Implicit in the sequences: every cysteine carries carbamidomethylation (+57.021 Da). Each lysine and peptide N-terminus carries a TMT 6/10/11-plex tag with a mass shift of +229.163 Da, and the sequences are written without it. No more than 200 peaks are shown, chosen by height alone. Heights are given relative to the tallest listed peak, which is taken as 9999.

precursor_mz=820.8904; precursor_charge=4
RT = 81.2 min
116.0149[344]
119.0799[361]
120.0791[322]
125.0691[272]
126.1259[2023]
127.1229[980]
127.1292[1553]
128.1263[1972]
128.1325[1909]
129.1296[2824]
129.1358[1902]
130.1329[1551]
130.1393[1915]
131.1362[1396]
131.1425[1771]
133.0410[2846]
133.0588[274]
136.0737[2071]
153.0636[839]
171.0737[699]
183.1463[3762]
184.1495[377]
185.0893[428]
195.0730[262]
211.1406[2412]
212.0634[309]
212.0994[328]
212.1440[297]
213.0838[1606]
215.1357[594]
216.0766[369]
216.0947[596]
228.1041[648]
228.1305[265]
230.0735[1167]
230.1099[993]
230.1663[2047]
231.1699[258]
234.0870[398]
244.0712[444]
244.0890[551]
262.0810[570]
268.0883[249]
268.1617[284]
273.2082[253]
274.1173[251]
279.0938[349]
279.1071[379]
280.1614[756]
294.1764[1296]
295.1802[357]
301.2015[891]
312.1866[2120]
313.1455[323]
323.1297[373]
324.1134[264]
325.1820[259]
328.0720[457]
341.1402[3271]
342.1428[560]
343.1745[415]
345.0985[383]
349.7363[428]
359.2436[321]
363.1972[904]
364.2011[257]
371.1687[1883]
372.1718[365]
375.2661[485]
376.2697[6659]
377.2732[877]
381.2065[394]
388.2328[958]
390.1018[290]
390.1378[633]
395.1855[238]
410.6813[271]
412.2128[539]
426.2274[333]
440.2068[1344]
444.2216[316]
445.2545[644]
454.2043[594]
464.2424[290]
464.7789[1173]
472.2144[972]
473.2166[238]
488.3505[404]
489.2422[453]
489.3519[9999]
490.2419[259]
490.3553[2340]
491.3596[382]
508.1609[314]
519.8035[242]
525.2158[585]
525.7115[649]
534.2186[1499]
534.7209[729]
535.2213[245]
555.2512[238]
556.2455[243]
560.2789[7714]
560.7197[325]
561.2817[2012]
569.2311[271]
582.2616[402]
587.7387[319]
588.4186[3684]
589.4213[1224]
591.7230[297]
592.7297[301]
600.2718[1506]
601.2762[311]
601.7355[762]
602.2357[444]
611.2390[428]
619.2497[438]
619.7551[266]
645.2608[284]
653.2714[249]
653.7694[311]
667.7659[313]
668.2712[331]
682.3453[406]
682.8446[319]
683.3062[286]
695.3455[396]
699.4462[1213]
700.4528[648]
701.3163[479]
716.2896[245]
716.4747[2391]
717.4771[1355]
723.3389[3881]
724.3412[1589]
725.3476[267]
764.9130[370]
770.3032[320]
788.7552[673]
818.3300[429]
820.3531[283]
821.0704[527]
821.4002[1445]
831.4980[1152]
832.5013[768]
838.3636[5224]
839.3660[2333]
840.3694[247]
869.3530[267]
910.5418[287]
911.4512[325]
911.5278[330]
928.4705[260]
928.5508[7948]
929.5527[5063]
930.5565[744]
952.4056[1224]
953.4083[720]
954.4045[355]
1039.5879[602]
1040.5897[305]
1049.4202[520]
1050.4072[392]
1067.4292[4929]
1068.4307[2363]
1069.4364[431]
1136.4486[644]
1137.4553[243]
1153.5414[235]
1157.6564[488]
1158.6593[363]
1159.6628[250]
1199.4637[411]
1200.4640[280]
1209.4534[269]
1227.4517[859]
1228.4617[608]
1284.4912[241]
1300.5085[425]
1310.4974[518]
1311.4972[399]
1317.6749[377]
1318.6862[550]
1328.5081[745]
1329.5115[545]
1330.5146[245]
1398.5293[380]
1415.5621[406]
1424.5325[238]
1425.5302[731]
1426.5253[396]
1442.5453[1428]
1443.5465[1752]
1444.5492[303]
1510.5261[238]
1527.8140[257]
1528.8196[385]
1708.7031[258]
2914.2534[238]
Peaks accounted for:
489.3519,y2
928.5508,y6
560.2789,b4
376.2697,y1
838.3636,b6
929.5527,y6 M+1
1067.4292,b8
723.3389,b5
183.1463,int. PI-28
588.4186,y3
341.1402,int. QPD
133.0410,immonium C(cam)
129.1296,reporter ion
211.1406,int. PI
716.4747,y4
1068.4307,b8 M+1
490.3553,y2 M+1
839.3660,b6 M+1
312.1866,int. PIT
136.0737,immonium Y
230.1663,cleaved tag
126.1259,reporter ion
561.2817,b4 M+1
128.1263,reporter ion
130.1393,reporter ion
128.1325,reporter ion
129.1358,reporter ion
371.1687,int. PLC
131.1425,reporter ion
1443.5465,b11 M+1
213.0838,int. PD
724.3412,b5 M+1
127.1292,reporter ion
130.1329,reporter ion
600.2718,int. PLCTQ
1442.5453,b11
131.1362,reporter ion
717.4771,y4 M+1
440.2068,int. PDQV
294.1764,int. PIT-18
589.4213,y3 M+1
952.4056,b7
699.4462,y4-17
464.7789,y6^2
230.0735,int. DN
831.4980,y5
230.1099,int. TQ
127.1229,reporter ion
472.2144,int. TPLC
388.2328,b2
301.2015,b1
377.2732,y1 M+1
1227.4517,b9
832.5013,y5 M+1
1328.5081,b10
930.5565,y6 M+2
1425.5302,b11-17
953.4083,b7 M+1
700.4528,y4-17 M+1
445.2545,b3
390.1378,int. CTQ
1228.4617,b9 M+1
1039.5879,y7-17
216.0947,int. TN
215.1357,int. IT
262.0810,int. CT
342.1428,int. QPD M+1
244.0890,int. DQ
1318.6862,y9 M+1
1329.5115,b10 M+1
1049.4202,b8-18
1310.4974,b10-18
1157.6564,y8
244.0712,int. CT-18
1069.4364,b8 M+2
185.0893,int. PD-28
1300.5085,a10
1199.4637,a9
682.3453,int. PITPLC
1311.4972,b10-18 M+1
234.0870,int. CT-28
695.3455,a5
1426.5253,b11-17 M+1
1050.4072,b8-17
1528.8196,y11 M+1
345.0985,int. DND
491.3596,y2 M+2
184.1495,int. PI-28 M+1
1317.6749,y9
372.1718,int. PLC M+1
1158.6593,y8 M+1
295.1802,int. PIT-18 M+1
954.4045,b7 M+2
279.0938,int. DY
426.2274,int. TNPI
911.5278,y6-17
212.0994,int. NP
313.1455,int. TNP
359.2436,y1-17
508.1609,int. DYDN
601.2762,int. PLCTQ M+1
1040.5897,y7-17 M+1
1444.5492,b11 M+2
212.1440,int. PI M+1
390.1018,int. NDC
910.5418,y6-18
1200.4640,a9 M+1
1209.4534,b9-18
725.3476,b5 M+2
228.1305,int. QV
325.1820,int. NPI
231.1699,cleaved tag M+1
1527.8140,y11
273.2082,a1
274.1173,int. LC
1159.6628,y8 M+2
840.3694,b6 M+2
1330.5146,b10 M+2
519.8035,y7-18^2
1424.5325,b11-18
473.2166,int. TPLC M+1
Peptide candidates:
1. ASGDYDNDCTNPITPLCTQPDQVIK (0.99)
Elemental formula: C133[13C]8H224N34[15N]2O49S2
Bonds covered: 20 of 24
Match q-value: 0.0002
Taxon: Mus musculus
Measured neutral mass: 3279.532 Da

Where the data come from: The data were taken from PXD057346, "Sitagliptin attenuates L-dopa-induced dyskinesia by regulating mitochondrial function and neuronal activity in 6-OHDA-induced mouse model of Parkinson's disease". This sample is of Mus musculus origin. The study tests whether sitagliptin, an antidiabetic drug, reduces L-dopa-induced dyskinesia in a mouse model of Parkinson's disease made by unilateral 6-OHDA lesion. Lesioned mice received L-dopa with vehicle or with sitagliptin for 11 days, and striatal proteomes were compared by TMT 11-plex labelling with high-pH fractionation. Recorded for this sample: run type: fraction series; material: striatum; mixed conditions: vehicle + L-dopa and sitagliptin + L-dopa; fraction: fraction 11. Proteins were subjected to digestion with trypsin. Recorded with HCD fragmentation (instrument: Orbitrap Exploris 240).